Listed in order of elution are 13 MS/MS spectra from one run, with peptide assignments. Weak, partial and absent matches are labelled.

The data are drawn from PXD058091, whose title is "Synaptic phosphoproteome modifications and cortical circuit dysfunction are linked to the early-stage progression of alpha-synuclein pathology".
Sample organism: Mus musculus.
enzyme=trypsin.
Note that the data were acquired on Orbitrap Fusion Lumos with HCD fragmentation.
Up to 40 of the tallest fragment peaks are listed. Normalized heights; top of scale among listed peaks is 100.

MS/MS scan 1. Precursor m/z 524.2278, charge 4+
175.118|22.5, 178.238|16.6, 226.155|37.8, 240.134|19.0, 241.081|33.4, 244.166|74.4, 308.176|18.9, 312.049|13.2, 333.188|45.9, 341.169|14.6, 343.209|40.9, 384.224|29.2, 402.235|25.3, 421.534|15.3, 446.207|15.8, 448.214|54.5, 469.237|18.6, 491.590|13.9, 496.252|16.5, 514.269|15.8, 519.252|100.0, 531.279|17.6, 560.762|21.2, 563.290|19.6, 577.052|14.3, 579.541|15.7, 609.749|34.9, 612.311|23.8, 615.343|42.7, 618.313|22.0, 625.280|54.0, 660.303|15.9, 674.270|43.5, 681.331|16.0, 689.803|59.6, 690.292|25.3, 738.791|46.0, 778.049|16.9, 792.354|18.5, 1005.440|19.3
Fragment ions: 175.118 (y(1)+ +R); 333.188 (y(3)+ +SA); 448.214 (y(4)+ +D); 519.252 (y(5)+ +A); 1005.440 (y(9)+); 609.749 (b(10)++); 674.270 (b(11)++ +E); 738.791 (b(12)++ +E); 240.134 (b(2)-NH3+); 560.762 (b(10)-H3PO4++); 625.280 (b(11)-H3PO4++); 689.803 (b(12)-H3PO4++)
Sequences that fit:
1. KQHRES(ph)GEGEEEVADSAR | fairly confident
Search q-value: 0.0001
Protein's organism: Mus musculus
Stretches of unproven order: K1-G9, S16-A17

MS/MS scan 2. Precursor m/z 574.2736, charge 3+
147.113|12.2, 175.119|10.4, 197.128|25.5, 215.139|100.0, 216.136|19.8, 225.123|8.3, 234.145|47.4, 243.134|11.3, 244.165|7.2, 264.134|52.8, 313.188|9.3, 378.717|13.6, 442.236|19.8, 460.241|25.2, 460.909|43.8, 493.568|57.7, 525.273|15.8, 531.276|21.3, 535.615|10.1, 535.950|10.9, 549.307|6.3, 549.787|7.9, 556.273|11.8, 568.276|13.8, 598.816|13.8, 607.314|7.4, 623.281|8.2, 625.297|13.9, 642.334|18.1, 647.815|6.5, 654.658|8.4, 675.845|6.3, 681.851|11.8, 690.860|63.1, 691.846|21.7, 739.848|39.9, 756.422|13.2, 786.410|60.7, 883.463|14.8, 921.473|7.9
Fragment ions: 147.113 (y(1)+ +K); 234.145 (y(2)+ +S); 460.241 (y(4)+ +PE); 531.276 (y(5)+ +A); 756.422 (y(7)+ +PK); 378.717 (y(7)++); 739.848 (y(13)++); 493.568 (y(13)+++); 243.134 (b(2)+ +EL); 216.136 (y(2)-H2O+); 598.816 (y(11)-H3PO4++); 690.860 (y(13)-H3PO4++); 225.123 (b(2)-H2O+); 215.139 (a(2)+); 568.276 (precursor-H2O+++); 313.188 (PSK internal); 556.273 (PSKQD internal)
Sequences that fit:
1. ELPSKQDS(ph)PKAPESK | fairly confident
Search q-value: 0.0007
Protein's organism: Mus musculus
Stretches of unproven order: E1-L2, P3-S8, P9-K10, P12-E13

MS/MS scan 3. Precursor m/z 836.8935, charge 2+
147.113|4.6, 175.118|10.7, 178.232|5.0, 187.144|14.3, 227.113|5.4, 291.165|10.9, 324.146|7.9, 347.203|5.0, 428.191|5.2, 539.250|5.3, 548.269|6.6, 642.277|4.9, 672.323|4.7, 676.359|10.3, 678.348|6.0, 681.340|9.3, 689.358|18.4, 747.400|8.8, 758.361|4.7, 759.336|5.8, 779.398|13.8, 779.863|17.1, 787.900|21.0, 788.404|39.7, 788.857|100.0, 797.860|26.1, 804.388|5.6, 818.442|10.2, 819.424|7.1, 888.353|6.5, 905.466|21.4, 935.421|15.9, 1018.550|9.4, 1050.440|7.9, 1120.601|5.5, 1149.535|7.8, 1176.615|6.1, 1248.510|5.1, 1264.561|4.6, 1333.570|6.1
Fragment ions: 147.113 (y(1)+ +K); 291.165 (y(3)+ +SG); 548.269 (y(5)+ +QE); 676.359 (y(6)+ +K); 747.400 (y(7)+ +A); 818.442 (y(8)+ +A); 905.466 (y(9)+ +S); 1018.550 (y(10)+ +I); 1176.615 (y(12)+ +GT); 681.340 (y(14)-NH3++); 787.900 (precursor-H3PO4++); 788.404 (precursor-H3PO4++ 13C)
Sequences that fit:
1. T(ph)ISDGTISAAKQESGK | fairly confident
2. TIS(ph)DGTISAAKQESGK | doubtful
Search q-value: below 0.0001
Protein's organism: Mus musculus
Stretches of unproven order: T1-D4, G5-T6, Q12-E13, S14-G15

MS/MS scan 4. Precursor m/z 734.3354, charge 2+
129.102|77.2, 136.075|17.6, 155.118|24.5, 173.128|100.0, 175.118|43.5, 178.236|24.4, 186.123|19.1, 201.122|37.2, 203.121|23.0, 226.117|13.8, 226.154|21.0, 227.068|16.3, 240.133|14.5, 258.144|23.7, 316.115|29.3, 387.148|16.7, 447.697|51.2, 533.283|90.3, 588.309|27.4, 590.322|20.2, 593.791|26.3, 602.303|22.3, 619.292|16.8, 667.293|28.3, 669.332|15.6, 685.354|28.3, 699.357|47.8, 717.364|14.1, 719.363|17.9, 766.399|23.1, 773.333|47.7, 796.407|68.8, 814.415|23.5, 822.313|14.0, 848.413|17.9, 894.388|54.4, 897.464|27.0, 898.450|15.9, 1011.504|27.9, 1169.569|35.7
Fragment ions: 175.118 (y(1)+ +R); 533.283 (y(5)+); 894.388 (y(8)+ +PPS(ph)); 447.697 (y(8)++); 201.122 (b(2)+ +TV); 258.144 (b(3)+ +G); 602.303 (y(6)-H3PO4+); 699.357 (y(7)-H3PO4+); 796.407 (y(8)-H3PO4+); 897.464 (y(9)-H3PO4+); 1011.504 (y(10)-H3PO4+); 1169.569 (y(12)-H3PO4+); 240.133 (b(3)-H2O+); 173.128 (a(2)+); 685.354 (precursor-H3PO4++)
Sequences that fit:
1. TVGTNTPPS(ph)PGFGR | confident
Protein's organism: Mus musculus
Stretches of unproven order: T1-V2, T4-T6, P7-S9, P10-G13

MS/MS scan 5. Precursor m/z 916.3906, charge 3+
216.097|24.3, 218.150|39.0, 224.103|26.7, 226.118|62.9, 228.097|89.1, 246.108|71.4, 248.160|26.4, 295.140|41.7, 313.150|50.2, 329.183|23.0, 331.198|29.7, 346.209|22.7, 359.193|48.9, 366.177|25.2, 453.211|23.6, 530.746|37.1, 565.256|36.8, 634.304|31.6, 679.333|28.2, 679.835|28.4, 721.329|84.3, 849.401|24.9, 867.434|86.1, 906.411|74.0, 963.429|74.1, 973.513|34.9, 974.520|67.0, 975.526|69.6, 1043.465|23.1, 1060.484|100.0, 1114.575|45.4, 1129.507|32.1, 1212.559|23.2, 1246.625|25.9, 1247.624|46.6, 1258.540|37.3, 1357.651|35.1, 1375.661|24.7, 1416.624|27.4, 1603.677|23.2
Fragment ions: 218.150 (y(2)+ +AK); 346.209 (y(3)+ +Q); 634.304 (y(5)+ +C(cam)Q); 721.329 (y(6)+ +S); 906.411 (y(8)+ +GQ); 963.429 (y(9)+ +G); 1060.484 (y(10)+ +P); 530.746 (y(10)++); 216.097 (b(2)+ +QS); 313.150 (b(3)+ +P); 329.183 (y(3)-NH3+); 1043.465 (y(10)-NH3+); 1129.507 (y(11)-H3PO4+); 565.256 (y(11)-H3PO4++); 1258.540 (y(12)-H3PO4+); 1416.624 (y(14)-H3PO4+); 295.140 (b(3)-H2O+); 226.118 (PQ internal); 228.097 (SAS-H2O internal); 246.108 (SAS internal); 359.193 (SASL internal)
Sequences that fit:
1. QSPQSASLTFGEGTES(ph)PGGQSC(cam)QQAK | fairly confident
Protein's organism: Mus musculus
Stretches of unproven order: Q1-S2, Q4-S16, G19-Q20, C22-Q23, A25-K26

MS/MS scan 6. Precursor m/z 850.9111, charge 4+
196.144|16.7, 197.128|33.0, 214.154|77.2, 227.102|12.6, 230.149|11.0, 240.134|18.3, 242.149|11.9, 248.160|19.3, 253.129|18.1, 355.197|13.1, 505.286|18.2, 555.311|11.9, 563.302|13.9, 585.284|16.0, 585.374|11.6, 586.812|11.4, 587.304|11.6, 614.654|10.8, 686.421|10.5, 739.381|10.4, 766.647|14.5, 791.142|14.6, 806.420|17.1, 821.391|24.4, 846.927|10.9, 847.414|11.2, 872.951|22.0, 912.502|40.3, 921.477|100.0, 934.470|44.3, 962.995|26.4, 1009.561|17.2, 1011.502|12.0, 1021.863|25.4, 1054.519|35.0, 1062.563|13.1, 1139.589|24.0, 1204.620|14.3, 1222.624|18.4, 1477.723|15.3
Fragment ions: 585.374 (y(5)+); 686.421 (y(6)+ +T); 912.502 (y(8)+ +PE); 1009.561 (y(9)+ +P); 505.286 (y(9)++); 197.128 (b(2)+ +VP)
Sequences that fit:
1. VPS(ph)PKQDAIGKPPPSSTSAGNQS(ph)PPETPVLTR | doubtful

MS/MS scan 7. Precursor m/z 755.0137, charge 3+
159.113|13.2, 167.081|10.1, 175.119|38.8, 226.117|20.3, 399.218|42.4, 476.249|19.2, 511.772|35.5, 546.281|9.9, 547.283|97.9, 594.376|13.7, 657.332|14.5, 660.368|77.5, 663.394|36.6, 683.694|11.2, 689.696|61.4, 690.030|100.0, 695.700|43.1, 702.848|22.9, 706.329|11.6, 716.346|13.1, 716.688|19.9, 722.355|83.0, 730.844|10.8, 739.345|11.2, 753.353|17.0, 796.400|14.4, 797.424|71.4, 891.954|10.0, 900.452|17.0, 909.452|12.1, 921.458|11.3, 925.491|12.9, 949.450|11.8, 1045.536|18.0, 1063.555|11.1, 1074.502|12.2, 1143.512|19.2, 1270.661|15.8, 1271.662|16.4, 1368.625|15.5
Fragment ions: 175.119 (y(1)+ +R); 476.249 (y(4)+ +ATE); 547.283 (y(5)+ +A); 660.368 (y(6)+ +I); 797.424 (y(7)+ +H); 399.218 (y(7)++); 925.491 (y(8)+ +Q); 511.772 (y(9)++ +P); 594.376 (b(6)+); 1074.502 (b(10)+); 546.281 (y(10)-H3PO4++); 702.848 (y(13)-H3PO4++); 949.450 (y(17)-H3PO4++); 663.394 (b(7)-H3PO4+); 1143.512 (b(11)-H3PO4+); 1368.625 (b(13)-H3PO4+); 753.353 (b(14)-H3PO4++); 722.355 (precursor-H3PO4+++); 226.117 (PQ internal)
Sequences that fit:
1. GPLGLRS(ph)PSES(ph)PQHIAATER | fairly confident
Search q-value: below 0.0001
Protein's organism: Mus musculus
Stretches of unproven order: G1-R6, S7-E10, A17-E19

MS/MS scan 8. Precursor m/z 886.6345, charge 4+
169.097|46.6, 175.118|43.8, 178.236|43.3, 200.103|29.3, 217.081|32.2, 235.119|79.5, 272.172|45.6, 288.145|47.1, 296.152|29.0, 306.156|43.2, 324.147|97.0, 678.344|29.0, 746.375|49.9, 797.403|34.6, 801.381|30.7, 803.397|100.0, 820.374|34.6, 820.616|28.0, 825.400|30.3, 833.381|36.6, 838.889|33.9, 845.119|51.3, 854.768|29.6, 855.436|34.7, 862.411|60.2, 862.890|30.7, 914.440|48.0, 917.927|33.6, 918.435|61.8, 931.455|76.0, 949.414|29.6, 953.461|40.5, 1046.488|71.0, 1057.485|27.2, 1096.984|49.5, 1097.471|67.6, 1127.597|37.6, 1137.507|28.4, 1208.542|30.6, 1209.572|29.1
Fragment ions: 175.118 (y(1)+ +R); 746.375 (y(8)+); 803.397 (y(9)+ +G); 931.455 (y(10)+ +Q); 1046.488 (y(11)+ +D); 169.097 (b(2)+ +AP); 306.156 (b(3)+ +H); 917.927 (y(18)-H3PO4++); 1057.485 (y(21)-H3PO4++); 1097.471 (y(21)-H2O++); 288.145 (b(3)-H2O+); 820.374 (b(8)-H3PO4+); 918.435 (y(18)-H3PO4++ 13C)
Sequences that fit:
1. APHWTS(ph)ASLTEAAAHPHS(ph)PEMKDQGGAGEGLSR | tentative
2. APHWTSAS(ph)LTEAAAHPHS(ph)PEMKDQGGAGEGLSR | doubtful
3. APHWTSASLT(ph)EAAAHPHS(ph)PEMKDQGGAGEGLSR | doubtful
4. APHWT(ph)SASLTEAAAHPHS(ph)PEMKDQGGAGEGLSR | doubtful
Protein's organism: Mus musculus

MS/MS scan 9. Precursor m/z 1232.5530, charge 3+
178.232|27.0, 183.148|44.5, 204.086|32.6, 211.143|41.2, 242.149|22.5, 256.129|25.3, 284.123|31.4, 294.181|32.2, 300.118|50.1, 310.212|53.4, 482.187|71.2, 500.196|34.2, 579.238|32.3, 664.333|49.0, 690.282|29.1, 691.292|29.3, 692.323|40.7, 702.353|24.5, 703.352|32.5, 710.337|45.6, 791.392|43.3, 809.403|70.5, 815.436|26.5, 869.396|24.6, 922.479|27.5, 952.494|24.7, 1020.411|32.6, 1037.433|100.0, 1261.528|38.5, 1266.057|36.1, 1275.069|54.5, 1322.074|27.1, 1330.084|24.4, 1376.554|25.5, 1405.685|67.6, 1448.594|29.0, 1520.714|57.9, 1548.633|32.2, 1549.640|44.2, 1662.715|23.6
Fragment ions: 690.282 (y(6)+); 1037.433 (y(9)+ +PSY); 1261.528 (y(11)+ +SH); 1376.554 (y(12)+ +D); 1548.633 (y(14)+ +TA); 1020.411 (y(9)-NH3+); 579.238 (y(10)-NH3++); 1266.057 (y(24)-NH3++); 284.123 (b(3)-H2O+); 500.196 (b(5)-H3PO4+); 710.337 (b(7)-H3PO4+); 809.403 (b(8)-H3PO4+); 922.479 (b(9)-H3PO4+); 256.129 (PAS internal); 310.212 (PIV internal); 1549.640 (y(14)+ 13C)
Sequences that fit:
1. EATDT(ph)PIVIQPASATETTQLTADSHPSYHTDGFN | doubtful
2. EATDTPIVIQPAS(ph)ATETTQLTADSHPSYHTDGFN | doubtful
3. EATDTPIVIQPASATET(ph)TQLTADSHPSYHTDGFN | doubtful
4. EATDTPIVIQPASATETT(ph)QLTADSHPSYHTDGFN | doubtful

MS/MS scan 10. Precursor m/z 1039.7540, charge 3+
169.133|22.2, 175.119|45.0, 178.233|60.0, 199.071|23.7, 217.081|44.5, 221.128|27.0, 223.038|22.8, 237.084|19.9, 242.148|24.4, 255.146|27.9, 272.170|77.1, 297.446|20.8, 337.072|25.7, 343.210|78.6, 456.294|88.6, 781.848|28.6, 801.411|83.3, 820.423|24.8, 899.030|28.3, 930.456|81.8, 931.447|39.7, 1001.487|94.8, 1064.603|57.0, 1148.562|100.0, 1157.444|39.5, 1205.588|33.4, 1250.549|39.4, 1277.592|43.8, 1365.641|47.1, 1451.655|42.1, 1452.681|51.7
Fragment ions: 175.119 (y(1)+ +R); 272.170 (y(2)+ +P); 343.210 (y(3)+ +A); 456.294 (y(4)+ +I); 801.411 (y(7)+ +TED); 930.456 (y(8)+ +E); 1001.487 (y(9)+ +A); 1148.562 (y(10)+ +F); 1277.592 (y(11)+ +E); 1451.655 (y(13)+ +SS); 217.081 (b(2)+ +TD); 255.146 (y(2)-NH3+); 199.071 (b(2)-H2O+); 1157.444 (b(11)-H3PO4+)
Sequences that fit:
1. TDSTHS(ph)SNESEYTFSSEFAETEDIAPR | doubtful
2. TDSTHSS(ph)NESEYTFSSEFAETEDIAPR | doubtful
3. TDS(ph)THSSNESEYTFSSEFAETEDIAPR | doubtful
4. TDSTHSSNES(ph)EYTFSSEFAETEDIAPR | doubtful

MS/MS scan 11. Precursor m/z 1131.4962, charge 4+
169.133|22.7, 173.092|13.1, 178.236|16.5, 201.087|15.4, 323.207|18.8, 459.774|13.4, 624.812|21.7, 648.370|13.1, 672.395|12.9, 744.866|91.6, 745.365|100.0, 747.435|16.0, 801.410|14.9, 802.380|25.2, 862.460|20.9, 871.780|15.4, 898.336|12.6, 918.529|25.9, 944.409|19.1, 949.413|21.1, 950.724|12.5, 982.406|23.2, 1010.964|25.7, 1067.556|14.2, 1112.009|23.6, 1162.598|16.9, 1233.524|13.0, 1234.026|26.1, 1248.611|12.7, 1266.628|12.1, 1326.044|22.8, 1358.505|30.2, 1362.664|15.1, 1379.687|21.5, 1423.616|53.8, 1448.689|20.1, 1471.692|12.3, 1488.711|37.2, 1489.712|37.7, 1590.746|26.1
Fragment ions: 672.395 (y(5)+); 918.529 (y(7)+ +FV); 459.774 (y(7)++); 1162.598 (y(9)+ +ED); 1488.711 (y(12)+ +PND); 744.866 (y(12)++); 802.380 (y(13)++ +D); 1233.524 (y(21)++); 201.087 (b(2)+ +AE); 1379.687 (b(13)+); 1471.692 (y(12)-NH3+); 1423.616 (y(25)-H3PO4++); 1448.689 (b(14)-H2O+); 173.092 (a(2)+); 323.207 (PPK internal); 648.370 (PPKPEV internal); 745.365 (y(12)++ 13C); 1234.026 (y(21)++ 13C); 1489.712 (y(12)+ 13C)
Sequences that fit:
1. AEPPKPEVVDSTESIPVS(ph)DEDSDAMVDDPNDEDFVPFRPR | tentative
2. AEPPKPEVVDSTESIPVSDEDS(ph)DAMVDDPNDEDFVPFRPR | doubtful

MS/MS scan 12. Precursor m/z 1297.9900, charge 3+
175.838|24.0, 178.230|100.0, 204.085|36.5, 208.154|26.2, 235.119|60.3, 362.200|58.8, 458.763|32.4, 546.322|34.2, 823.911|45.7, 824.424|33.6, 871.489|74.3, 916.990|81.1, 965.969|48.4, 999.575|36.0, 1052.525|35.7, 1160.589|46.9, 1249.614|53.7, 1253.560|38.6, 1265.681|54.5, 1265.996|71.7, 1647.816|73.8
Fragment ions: 362.200 (y(3)+ +SQK); 546.322 (y(5)+ +AI); 871.489 (y(8)+ +PLD); 999.575 (y(9)+ +K); 965.969 (y(18)++); 916.990 (b(17)++)
Sequences that fit:
1. TTIPHALLTWRPTSGEAEPPS(ph)PSAVSEKPLDAISQK | doubtful
2. TTIPHALLTWRPTSGEAEPPSPS(ph)AVSEKPLDAISQK | doubtful
3. TTIPHALLTWRPTSGEAEPPSPSAVS(ph)EKPLDAISQK | doubtful

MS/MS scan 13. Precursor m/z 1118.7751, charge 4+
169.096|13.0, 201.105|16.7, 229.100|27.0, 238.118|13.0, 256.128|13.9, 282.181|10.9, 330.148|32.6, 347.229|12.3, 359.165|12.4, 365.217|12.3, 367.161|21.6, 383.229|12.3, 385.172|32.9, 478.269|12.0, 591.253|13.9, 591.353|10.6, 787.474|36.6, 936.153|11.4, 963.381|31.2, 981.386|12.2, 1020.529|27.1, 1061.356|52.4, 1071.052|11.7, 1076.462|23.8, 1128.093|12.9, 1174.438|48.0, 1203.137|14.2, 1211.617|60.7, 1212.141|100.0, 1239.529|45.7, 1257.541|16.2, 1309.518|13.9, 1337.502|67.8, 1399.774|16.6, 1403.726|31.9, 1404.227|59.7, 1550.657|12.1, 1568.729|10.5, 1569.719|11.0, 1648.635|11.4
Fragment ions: 347.229 (y(3)+ +SLK); 478.269 (y(4)+ +M); 591.353 (y(5)+ +L); 787.474 (y(7)+ +PV); 1399.774 (y(13)+); 1020.529 (y(18)++); 1071.052 (y(19)++ +T); 1403.726 (y(26)++); 936.153 (y(26)+++); 359.165 (b(3)+ +RSD); 1061.356 (b(8)+); 1174.438 (b(9)+ +I); 1337.502 (b(10)+ +Y); 1203.137 (y(22)-NH3++); 591.253 (b(5)-H3PO4+); 963.381 (b(8)-H3PO4+); 1076.462 (b(9)-H3PO4+); 1239.529 (b(10)-H3PO4+); 1648.635 (b(13)-H2O+); 169.096 (PA internal); 201.105 (PM-CO internal); 229.100 (PM internal); 238.118 (TPG-H2O internal); 256.128 (TPG internal); 282.181 (PAL internal); 330.148 (PMT internal); 383.229 (PALT internal); 385.172 (PGTE internal); 1404.227 (y(26)++ 13C)
Sequences that fit:
1. RSDS(ph)YQEDIYPMTPGTEPALTPDEWLGGINRDPVLMSLK | leaning
2. RS(ph)DSYQEDIYPMTPGTEPALTPDEWLGGINRDPVLMSLK | doubtful
Protein's organism: Mus musculus